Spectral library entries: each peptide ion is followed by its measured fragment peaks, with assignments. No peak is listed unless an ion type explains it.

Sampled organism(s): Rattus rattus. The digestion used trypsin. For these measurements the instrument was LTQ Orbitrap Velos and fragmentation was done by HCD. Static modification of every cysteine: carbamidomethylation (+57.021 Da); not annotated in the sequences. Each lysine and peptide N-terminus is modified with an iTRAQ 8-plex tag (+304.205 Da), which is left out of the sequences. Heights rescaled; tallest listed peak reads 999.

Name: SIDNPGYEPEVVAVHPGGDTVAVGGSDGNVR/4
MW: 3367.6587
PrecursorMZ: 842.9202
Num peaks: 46
102.06 58 imm(E)
110.07 169 imm(H)
136.08 803 imm(Y)
143.12 88 int VA-CO
155.08 119 int PG
171.11 50 int VA
175.12 145 y1
199.11 121 int EP-CO
227.10 356 int EP
235.12 90 int HP
293.11 96 int YE
308.17 50 int AVH
318.15 74 int PGY
326.17 285 int PEV
327.13 82 int DNP
392.24 186 b1
407.24 60 int VAVH
425.24 95 int PEVV
445.25 620 y4
447.19 136 int PGYE
487.32 56 b2-H2O
496.28 181 int PEVVA
505.33 118 b2
560.28 54 y5
595.34 88 int PEVVAV
620.35 459 b3
629.30 111 y6-H2O
647.31 75 y6
704.33 242 y7
717.38 84 b4-NH3
734.40 999 b4
743.34 88 y8-H2O
761.36 875 y8
788.88 60 y17-H2O^2
860.42 216 y9
871.44 63 b6-NH3
888.47 604 b6
931.46 182 y10
1023.54 69 a7
1051.54 145 b7
1095.05 55 y23^2
1131.58 58 y12
1180.58 217 b8
1255.12 58 b22^2
1255.63 100 b22^2 isotope
1457.70 111 y16
Posterior probability: 0.99